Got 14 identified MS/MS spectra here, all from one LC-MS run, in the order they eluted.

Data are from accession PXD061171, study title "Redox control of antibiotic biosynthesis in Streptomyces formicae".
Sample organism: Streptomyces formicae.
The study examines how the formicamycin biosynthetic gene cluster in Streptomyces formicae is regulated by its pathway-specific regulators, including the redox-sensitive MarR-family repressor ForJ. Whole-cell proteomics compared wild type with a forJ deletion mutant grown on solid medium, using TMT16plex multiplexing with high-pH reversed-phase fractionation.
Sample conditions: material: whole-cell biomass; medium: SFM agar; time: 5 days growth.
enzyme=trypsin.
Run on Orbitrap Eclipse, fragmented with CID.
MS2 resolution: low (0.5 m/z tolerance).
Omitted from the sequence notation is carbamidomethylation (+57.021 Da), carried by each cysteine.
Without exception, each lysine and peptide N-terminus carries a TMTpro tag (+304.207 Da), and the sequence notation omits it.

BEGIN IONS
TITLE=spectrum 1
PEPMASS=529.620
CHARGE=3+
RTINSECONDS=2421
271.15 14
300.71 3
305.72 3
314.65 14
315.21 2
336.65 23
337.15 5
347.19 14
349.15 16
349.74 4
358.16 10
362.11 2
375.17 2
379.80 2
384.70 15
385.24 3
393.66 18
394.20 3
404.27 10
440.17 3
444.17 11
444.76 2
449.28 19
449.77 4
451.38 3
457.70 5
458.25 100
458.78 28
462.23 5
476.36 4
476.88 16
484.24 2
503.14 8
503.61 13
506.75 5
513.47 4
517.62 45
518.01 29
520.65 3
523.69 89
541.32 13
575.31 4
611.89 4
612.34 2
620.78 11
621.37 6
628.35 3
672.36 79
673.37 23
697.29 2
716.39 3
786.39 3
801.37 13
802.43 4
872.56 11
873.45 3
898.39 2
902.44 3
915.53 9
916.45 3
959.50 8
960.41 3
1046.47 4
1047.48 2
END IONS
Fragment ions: 347.19 y3; 462.23 y4; 575.31 y5; 672.36 y6; 336.65 y6++; 801.37 y7; 872.56 y8; 959.50 y9; 1046.47 y10; 404.27 b1; 541.32 b2; 271.15 b2++; 628.35 b3; 314.65 b3++; 358.16 b4++; 786.39 b5; 393.66 b5++; 915.53 b6; 458.25 b6++; 506.75 b7++; 620.78 b9++; 444.17 y4-H2O; 449.28 b6-H2O++; 673.37 y6 M+1; 802.43 y7 M+1; 873.45 y8 M+1; 916.45 b6 M+1; 960.41 y9 M+1; 1047.48 y10 M+1
Proposed sequence: VHSSAEPLDTAR (prob. 99%)
Protein: Putative Zinc-containing dehydrogenase (KY5_6962, A0A291QJI8)
Order taken from the database: T10-R12

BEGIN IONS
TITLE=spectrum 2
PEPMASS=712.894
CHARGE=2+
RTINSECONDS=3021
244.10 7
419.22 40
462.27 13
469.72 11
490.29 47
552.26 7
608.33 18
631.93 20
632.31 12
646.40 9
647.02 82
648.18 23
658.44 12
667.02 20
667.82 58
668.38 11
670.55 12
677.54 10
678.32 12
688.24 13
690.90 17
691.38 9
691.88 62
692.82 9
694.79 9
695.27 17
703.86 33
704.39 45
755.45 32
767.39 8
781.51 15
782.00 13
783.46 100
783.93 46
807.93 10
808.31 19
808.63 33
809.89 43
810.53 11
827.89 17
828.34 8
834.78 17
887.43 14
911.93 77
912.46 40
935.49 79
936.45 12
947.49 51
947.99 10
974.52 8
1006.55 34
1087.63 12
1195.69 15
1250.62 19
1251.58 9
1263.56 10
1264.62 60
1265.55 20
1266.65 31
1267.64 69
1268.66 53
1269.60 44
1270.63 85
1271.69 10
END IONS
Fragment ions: 767.39 y7; 935.49 y9; 1006.55 y10; 419.22 b1; 490.29 b2; 658.44 b4; 887.43 b7; 974.52 b8; 1087.63 b9; 1250.62 b10; 462.27 a2; 703.86 p-H2O++; 936.45 y9 M+1; 1251.58 b10 M+1
Proposed sequence: NAPAGTASLYR (prob. 99%)
Protein: Neprosin PEP catalytic domain-containing protein (KY5_7519, A0A291QLY1)
Order taken from the database: P3-A4, G5-A7

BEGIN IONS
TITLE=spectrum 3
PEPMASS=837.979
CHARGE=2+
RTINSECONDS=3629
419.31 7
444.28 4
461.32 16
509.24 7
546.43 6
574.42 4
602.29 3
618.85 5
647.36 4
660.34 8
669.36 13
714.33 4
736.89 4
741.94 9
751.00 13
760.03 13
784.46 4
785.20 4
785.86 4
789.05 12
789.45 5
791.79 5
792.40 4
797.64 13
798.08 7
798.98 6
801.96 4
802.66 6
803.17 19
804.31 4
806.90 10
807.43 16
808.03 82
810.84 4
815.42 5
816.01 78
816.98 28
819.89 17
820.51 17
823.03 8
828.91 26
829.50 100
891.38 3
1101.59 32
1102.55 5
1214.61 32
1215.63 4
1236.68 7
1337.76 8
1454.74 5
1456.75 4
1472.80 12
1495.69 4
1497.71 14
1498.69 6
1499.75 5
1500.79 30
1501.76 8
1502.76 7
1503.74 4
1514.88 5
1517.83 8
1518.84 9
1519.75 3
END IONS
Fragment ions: 602.29 y4; 891.38 y7; 1101.59 y9; 1214.61 y10; 461.32 b1; 574.42 b2; 784.46 b4; 1236.68 b8; 1337.76 b9; 669.36 b9++; 1500.79 b10; 751.00 b10++; 546.43 a2; 1472.80 a10; 828.91 p-H2O++; 1102.55 y9 M+1; 1215.63 y10 M+1; 1501.76 b10 M+1
Proposed sequence: RLPLSTTYTYR (prob. 99%)
Protein: Alkaline serine exoprotease A (KY5_0516c, A0A291Q224)
Order taken from the database: P3-L4, S5-T7

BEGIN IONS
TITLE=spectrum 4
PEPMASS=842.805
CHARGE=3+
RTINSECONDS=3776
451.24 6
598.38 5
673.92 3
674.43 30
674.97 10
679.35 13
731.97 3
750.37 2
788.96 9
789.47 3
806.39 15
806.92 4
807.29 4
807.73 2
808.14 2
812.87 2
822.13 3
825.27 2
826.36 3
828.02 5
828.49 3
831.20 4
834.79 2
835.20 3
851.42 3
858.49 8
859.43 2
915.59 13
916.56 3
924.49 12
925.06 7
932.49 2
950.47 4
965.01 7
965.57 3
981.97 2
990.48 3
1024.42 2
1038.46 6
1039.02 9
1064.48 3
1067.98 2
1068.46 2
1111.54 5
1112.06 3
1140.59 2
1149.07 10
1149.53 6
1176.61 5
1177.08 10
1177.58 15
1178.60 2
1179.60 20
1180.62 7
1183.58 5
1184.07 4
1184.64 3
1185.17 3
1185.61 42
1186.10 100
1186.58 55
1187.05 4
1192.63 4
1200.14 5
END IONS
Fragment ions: 451.24 y1; 598.38 y2; 858.49 y4; 915.59 y5; 674.43 y6++; 731.97 y7++; 788.96 y8++; 924.49 y11++; 679.35 b4; 750.37 b5; 851.42 b6; 950.47 b7; 1064.48 b8; 1179.60 b9; 806.39 b10++; 965.01 b13++; 1039.02 b14++; 932.49 b7-H2O; 859.43 y4 M+1; 916.56 y5 M+1; 1180.62 b9 M+1
Proposed sequence: SATDATVNDKGPYFK (prob. 99%)
Protein: Secreted protein (KY5_1957c, A0A291Q657)
Order taken from the database: S1-D4, P12-Y13

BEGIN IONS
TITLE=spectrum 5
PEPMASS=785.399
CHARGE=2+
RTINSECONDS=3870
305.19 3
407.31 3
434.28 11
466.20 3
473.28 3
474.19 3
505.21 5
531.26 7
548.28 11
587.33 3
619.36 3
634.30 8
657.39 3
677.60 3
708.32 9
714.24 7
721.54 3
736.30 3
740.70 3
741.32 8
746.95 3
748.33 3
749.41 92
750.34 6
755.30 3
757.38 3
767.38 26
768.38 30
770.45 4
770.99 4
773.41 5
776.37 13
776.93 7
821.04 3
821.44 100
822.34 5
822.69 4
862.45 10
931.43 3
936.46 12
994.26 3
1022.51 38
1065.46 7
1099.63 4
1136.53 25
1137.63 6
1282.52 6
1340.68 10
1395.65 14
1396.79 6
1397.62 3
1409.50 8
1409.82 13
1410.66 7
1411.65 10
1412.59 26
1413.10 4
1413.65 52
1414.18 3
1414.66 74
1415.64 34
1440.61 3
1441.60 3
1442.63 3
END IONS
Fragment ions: 548.28 y4; 708.32 y5; 821.44 y6; 936.46 y7; 1065.46 y8; 1136.53 y9; 434.28 b1; 505.21 b2; 634.30 b3; 749.41 b4; 862.45 b5; 1022.51 b6; 1282.52 b8; 1395.65 b9; 531.26 y4-NH3; 776.37 p-H2O++; 750.34 b4 M+1; 822.34 y6 M+1; 1137.63 y9 M+1; 1396.79 b9 M+1
Proposed sequence: EAEDLCPYLR (prob. 99%)
Protein: Sarcosine oxidase beta subunit (KY5_7874c, A0A291QMW1)
Order taken from the database: P7-Y8

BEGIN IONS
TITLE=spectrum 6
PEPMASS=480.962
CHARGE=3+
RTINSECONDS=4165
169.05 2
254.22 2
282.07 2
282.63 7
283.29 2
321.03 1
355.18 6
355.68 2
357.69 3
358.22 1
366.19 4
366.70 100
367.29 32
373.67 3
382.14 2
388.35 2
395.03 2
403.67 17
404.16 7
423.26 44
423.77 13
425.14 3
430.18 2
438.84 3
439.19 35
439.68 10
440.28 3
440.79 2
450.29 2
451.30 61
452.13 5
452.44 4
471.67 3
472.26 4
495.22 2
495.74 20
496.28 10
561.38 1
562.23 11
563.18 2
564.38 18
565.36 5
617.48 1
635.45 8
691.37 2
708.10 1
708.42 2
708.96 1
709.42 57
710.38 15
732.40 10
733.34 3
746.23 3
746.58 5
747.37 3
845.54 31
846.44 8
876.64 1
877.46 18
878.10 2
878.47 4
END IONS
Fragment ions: 451.30 y1; 564.38 y2; 635.45 y3; 732.40 y4; 366.70 y4++; 562.23 b2; 709.42 b3; 403.67 b4++; 877.46 b5; 439.19 b5++; 495.74 b6++; 691.37 b3-H2O; 452.13 y1 M+1; 563.18 b2 M+1; 565.36 y2 M+1; 710.38 b3 M+1; 733.34 y4 M+1
Proposed sequence: EQFPALK (prob. 99%)
Protein: N-formylglutamate deformylase (KY5_4140, A0A291QC61)
Order taken from the database: E1-Q2

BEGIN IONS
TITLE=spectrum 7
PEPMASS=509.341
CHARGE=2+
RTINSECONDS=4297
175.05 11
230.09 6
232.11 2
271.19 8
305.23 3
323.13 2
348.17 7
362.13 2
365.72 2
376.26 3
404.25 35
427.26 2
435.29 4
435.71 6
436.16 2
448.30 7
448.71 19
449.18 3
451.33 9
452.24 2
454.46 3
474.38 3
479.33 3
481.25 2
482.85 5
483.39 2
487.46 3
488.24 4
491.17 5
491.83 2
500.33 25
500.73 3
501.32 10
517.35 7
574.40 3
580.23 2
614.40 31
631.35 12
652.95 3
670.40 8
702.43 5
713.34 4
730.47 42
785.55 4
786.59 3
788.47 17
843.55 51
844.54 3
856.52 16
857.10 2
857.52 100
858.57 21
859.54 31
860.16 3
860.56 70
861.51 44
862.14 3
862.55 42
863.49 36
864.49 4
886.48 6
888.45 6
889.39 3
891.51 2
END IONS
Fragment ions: 175.05 y1; 501.32 y5; 614.40 y6; 404.25 b1; 517.35 b2; 574.40 b3; 631.35 b4; 730.47 b5; 843.55 b6; 271.19 y2-NH3; 427.26 y4-NH3; 376.26 a1; 702.43 a5; 500.33 p-H2O++; 844.54 b6 M+1
Proposed sequence: VLGGVLR (prob. 99%)
Protein: FAD-binding domain-containing protein (KY5_0682c, A0A291Q1T5)
Order taken from the database: none

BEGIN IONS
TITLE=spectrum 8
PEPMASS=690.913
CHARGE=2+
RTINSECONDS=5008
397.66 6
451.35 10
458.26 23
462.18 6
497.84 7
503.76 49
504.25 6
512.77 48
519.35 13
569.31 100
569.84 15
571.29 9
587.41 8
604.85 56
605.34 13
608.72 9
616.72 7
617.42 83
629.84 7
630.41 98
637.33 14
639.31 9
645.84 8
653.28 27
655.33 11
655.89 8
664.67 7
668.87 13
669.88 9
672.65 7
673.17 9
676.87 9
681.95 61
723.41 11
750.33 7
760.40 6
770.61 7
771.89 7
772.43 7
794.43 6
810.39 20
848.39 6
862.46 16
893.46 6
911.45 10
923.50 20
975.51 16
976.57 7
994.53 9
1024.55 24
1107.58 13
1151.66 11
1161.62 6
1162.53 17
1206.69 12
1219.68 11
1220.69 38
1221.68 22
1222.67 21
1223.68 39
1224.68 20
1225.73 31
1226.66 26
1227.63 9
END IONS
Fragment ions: 458.26 y4; 587.41 y5; 975.51 y9; 723.41 b4; 794.43 b5; 923.50 b6; 994.53 b7; 1107.58 b8; 1206.69 b9; 681.95 p-H2O++
Proposed sequence: TGFIAEALVR (prob. 99%)
Protein: Gamma-glutamyltranspeptidase (KY5_6763, A0A291QJ89)
Order taken from the database: G2-I4

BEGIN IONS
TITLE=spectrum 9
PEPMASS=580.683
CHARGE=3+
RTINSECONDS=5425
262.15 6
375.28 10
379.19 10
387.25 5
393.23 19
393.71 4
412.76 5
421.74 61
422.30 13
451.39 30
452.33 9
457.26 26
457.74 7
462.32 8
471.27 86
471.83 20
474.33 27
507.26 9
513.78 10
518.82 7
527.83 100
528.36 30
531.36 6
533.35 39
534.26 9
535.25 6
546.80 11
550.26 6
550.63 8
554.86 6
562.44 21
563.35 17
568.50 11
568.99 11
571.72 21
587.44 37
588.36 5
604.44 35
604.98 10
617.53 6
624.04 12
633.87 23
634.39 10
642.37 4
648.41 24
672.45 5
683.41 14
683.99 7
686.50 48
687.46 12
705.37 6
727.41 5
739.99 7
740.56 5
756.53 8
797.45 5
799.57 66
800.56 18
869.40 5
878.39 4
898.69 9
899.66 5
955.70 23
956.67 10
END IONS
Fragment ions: 262.15 y2; 375.28 y3; 474.33 y4; 587.44 y5; 686.50 y6; 799.57 y7; 898.69 y8; 955.70 y9; 546.80 y10++; 604.44 y11++; 533.35 b2; 648.41 b3; 393.23 b4++; 421.74 b5++; 471.27 b6++; 527.83 b7++; 633.87 b9++; 683.41 b10++; 739.99 b11++; 462.32 b6-H2O++; 518.82 b7-H2O++; 568.50 b8-H2O++; 534.26 b2 M+1; 588.36 y5 M+1; 687.46 y6 M+1; 800.56 y7 M+1; 899.66 y8 M+1; 956.67 y9 M+1
Proposed sequence: LDDHGVLVLVLSR (prob. 99%)
Protein: Membrane protein (KY5_6869c, A0A291QK31)
Order taken from the database: L1-D2, S12-R13

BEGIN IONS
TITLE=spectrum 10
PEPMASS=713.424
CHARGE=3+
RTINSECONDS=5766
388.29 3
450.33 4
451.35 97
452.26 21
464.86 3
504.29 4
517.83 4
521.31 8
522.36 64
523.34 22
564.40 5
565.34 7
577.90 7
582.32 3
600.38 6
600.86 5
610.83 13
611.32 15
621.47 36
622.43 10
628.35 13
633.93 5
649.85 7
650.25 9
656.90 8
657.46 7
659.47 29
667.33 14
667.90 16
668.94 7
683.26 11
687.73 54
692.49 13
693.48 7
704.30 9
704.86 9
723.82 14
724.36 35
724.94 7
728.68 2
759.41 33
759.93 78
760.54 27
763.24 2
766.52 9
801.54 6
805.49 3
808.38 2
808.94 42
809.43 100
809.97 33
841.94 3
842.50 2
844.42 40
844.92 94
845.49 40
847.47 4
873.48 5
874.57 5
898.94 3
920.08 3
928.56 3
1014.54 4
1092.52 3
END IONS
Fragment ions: 451.35 y1; 522.36 y2; 621.47 y3; 692.49 y4; 805.49 y5; 517.83 b7++; 582.32 b8++; 611.32 b9++; 667.33 b10++; 724.36 b11++; 759.41 b12++; 809.43 b13++; 844.92 b14++; 452.26 y1 M+1; 523.34 y2 M+1; 622.43 y3 M+1; 693.48 y4 M+1
Proposed sequence: ISEDTAIEGLIAVAK (prob. 90%)
Protein: allantoinase (KY5_6613, A0A291QIU8)
Order taken from the database: I1-I7

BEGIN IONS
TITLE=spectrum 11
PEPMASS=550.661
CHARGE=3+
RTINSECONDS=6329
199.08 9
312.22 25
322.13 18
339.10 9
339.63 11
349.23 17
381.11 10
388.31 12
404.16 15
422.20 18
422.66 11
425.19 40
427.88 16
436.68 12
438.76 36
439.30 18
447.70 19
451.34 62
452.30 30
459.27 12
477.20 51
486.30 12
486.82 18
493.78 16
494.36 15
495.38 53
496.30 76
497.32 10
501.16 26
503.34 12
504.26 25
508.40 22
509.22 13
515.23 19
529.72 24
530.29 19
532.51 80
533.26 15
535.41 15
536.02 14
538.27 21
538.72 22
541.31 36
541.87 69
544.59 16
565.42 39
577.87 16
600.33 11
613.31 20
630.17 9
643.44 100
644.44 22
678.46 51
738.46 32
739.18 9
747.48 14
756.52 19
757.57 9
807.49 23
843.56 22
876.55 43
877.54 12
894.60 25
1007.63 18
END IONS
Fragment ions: 312.22 y2; 425.19 y3; 496.30 y4; 643.44 y5; 322.13 y5++; 756.52 y6; 843.56 y7; 422.20 y7++; 486.82 y8++; 600.33 y10++; 565.42 b2; 678.46 b3; 807.49 b4; 894.60 b5; 447.70 b5++; 1007.63 b6; 504.26 b6++; 577.87 b7++; 613.31 b8++; 738.46 b10++; 876.55 b5-H2O; 438.76 b5-H2O++; 495.38 b6-H2O++; 497.32 y4 M+1; 644.44 y5 M+1; 757.57 y6 M+1; 877.54 b5-H2O M+1
Proposed sequence: FLLESLFALHR (prob. 99%)
Protein: Polymerase nucleotidyl transferase domain-containing protein (KY5_4163, A0A291QBU9)
Order taken from the database: none

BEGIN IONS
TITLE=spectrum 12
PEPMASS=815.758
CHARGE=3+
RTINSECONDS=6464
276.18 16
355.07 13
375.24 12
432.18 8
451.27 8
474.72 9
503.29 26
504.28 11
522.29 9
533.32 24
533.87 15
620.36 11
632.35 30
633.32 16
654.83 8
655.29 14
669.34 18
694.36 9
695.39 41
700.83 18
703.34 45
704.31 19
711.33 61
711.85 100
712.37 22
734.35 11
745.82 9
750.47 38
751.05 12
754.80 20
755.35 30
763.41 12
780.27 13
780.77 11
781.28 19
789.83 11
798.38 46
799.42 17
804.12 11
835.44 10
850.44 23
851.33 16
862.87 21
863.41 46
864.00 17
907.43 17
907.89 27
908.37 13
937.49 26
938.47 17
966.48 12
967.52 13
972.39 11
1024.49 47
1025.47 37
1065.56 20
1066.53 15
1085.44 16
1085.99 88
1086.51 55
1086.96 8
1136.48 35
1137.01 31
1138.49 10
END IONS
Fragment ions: 276.18 y2; 375.24 y3; 503.29 y4; 632.35 y5; 703.34 y6; 850.44 y7; 937.49 y8; 1024.49 y9; 620.36 b3; 734.35 b4; 835.44 b5; 966.48 b6; 1065.56 b7; 654.83 b9++; 711.85 b10++; 755.35 b11++; 798.38 b12++; 907.43 b14++; 1085.99 b17++; 1136.48 b18++; 504.28 y4 M+1; 704.31 y6 M+1; 851.33 y7 M+1; 938.47 y8 M+1; 1025.47 y9 M+1; 1066.53 b7 M+1
Proposed sequence: TTINTMVDQLSSFAEQVTR (prob. 99%)
Protein: Circadian input-output histidine kinase CikA (KY5_5876, A0A291QHD3)
Order taken from the database: T1-I3, D8-Q9

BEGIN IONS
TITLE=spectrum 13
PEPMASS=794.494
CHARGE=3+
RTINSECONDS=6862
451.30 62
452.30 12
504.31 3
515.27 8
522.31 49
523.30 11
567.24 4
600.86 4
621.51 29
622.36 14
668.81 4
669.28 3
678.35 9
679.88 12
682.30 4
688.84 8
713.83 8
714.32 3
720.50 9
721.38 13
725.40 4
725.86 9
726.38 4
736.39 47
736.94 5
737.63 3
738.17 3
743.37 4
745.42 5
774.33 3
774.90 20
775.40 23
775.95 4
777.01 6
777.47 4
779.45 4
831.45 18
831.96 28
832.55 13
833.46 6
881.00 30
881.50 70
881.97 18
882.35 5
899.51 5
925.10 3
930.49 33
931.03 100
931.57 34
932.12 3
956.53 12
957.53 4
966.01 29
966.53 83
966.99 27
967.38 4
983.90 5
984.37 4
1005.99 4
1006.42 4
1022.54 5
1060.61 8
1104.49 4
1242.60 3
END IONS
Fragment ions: 451.30 y1; 522.31 y2; 621.51 y3; 720.50 y4; 725.86 b11++; 775.40 b12++; 831.96 b13++; 881.50 b14++; 931.03 b15++; 966.53 b16++; 504.31 y2-H2O; 452.30 y1 M+1; 523.30 y2 M+1; 622.36 y3 M+1
Proposed sequence: TFISNGILADLVIVVAK (prob. 90%)
Order taken from the database: T1-L11

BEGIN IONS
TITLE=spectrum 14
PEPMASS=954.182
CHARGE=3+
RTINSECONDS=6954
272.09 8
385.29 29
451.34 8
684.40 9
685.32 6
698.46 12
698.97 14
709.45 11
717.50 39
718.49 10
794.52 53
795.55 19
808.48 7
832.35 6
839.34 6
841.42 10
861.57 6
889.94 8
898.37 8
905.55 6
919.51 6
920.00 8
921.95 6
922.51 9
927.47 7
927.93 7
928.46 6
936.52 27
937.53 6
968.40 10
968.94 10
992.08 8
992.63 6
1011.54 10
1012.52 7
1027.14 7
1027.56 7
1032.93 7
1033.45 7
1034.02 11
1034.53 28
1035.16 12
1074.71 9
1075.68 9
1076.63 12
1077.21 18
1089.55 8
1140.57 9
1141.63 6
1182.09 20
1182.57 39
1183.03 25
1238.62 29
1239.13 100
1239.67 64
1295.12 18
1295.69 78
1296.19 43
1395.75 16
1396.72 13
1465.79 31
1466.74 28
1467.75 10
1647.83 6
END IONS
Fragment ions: 272.09 y2; 385.29 y3; 684.40 y6; 1011.54 y9; 1140.57 y10; 1395.75 y13; 698.46 y13++; 717.50 b4; 927.47 b6; 1074.71 b7; 1465.79 b10; 1032.93 b16++; 1182.57 b19++; 1239.13 b20++; 1295.12 b21++; 718.49 b4 M+1; 1012.52 y9 M+1; 1141.63 y10 M+1; 1396.72 y13 M+1; 1466.74 b10 M+1
Proposed sequence: GEILPLFDFEPSAEDVLDALLPR (prob. 90%)
Protein: ATP synthase gamma chain (atpG, A0ABY3WLH8)
Order taken from the database: G1-L4, P5-L6, D8-E10, P11-A13, D15-V16, D18-A19, P22-R23